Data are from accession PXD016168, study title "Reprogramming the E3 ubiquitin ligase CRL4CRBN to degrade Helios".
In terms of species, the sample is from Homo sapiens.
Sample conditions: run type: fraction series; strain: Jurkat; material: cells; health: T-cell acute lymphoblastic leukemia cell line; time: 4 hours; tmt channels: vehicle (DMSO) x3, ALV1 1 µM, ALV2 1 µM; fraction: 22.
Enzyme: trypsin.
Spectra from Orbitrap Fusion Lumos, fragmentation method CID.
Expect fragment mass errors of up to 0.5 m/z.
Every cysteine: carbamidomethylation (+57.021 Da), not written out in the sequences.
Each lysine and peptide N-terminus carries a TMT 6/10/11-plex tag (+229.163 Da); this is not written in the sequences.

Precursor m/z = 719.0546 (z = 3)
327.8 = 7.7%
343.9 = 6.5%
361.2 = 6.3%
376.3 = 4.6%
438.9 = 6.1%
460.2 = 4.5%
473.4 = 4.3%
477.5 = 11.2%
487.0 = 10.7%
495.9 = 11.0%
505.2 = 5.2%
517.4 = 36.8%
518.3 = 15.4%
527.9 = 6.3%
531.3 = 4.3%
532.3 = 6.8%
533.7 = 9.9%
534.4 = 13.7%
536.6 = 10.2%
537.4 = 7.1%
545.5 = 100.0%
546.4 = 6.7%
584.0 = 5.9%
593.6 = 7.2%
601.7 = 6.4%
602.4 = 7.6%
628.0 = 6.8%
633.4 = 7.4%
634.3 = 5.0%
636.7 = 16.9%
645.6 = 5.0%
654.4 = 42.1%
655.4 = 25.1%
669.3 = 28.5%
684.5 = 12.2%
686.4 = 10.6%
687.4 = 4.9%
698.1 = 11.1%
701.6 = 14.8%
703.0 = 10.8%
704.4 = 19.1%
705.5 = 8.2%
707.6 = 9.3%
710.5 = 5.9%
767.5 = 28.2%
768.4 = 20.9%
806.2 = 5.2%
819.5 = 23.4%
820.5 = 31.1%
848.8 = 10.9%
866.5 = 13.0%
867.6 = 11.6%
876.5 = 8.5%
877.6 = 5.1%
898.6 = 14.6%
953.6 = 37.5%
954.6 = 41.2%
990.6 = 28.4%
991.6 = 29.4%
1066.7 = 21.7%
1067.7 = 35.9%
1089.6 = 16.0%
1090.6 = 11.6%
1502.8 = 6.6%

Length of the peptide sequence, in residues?
19 residues.

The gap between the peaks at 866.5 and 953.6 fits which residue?
Taking the difference yields 87.1, in agreement with serine (S), residue mass 87.0.

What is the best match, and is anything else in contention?
AGSSTADGNVLSVLHGVWR [high]

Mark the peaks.
545.5: b10^2+ | 654.4: y5 | 953.6: y8 | 517.4: y4 | 669.3: y12^2+ | 990.6: b9 | 767.5: y6 | 819.5: b7 | 1066.7: y9 | 704.4: b6 | 636.7: b12-18^2+ | 1089.6: b10 | 518.3: y4 M+1 | 866.5: y7 | 1090.6: b10 M+1 | 477.5: y8^2+ | 495.9: b9^2+ | 848.8: b16^2+ | 487.0: b9-18^2+ | 533.7: y9^2+ | 876.5: b8 | 705.5: b6 M+1 | 327.8: y5^2+ | 633.4: b5 | 532.3: b4 | 361.2: y2 | 877.6: b8 M+1 | 645.6: b12^2+ | 460.2: y3

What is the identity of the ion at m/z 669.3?
It is y12^2+ at m/z 669.3: the last 12 residues (GNVLSVLHGVWR), charge 2+.

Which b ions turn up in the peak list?
b4, b5, b6, b7, b8, b9, b10, b12 and b16.

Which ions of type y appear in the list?
y2, y3, y4, y5, y6, y7, y8, y9 and y12.

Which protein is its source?
Mitochondrial S-adenosylmethionine carrier protein (SLC25A26, Q70HW3), residues 212 to 230.